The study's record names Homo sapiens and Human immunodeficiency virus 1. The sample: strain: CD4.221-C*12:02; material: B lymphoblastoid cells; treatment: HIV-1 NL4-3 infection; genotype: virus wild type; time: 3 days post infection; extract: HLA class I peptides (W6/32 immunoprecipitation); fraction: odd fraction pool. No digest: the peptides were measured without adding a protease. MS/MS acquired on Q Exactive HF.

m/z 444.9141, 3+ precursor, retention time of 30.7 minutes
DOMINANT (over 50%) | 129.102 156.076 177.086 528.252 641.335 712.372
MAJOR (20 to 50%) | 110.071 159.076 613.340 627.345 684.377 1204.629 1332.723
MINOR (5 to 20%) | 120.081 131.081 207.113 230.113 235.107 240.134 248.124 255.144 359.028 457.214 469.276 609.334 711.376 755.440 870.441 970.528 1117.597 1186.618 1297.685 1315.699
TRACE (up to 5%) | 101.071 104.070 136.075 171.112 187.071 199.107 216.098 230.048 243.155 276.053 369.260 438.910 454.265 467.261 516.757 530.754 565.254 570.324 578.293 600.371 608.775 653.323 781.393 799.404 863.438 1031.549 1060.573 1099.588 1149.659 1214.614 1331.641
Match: KSFSQKGTLTVH - very high
PTMs: none
Explained intensity: 30%
Bonds covered: 9 of 11
Protein match: RB-associated KRAB zinc finger protein (RBAK, Q9NYW8)
Position in protein: 296-307
Fragment assignments: 101.07 imm(Q); 110.07 imm(H); 120.08 imm(F); 156.08 y1+; 199.11 b2-NH3+; 255.14 y2+; 438.91 precursor-H2O+++; 469.28 y4+; 570.32 y5+; 578.29 b5+; 609.33 y6-H2O+; 627.35 y6+; 755.44 y7+; 970.53 y9+; 1060.57 b10-H2O+; 1099.59 y10-H2O+; 1117.60 y10+; 1186.62 y11-H2O+; 1204.63 y11+; 1332.72 precursor+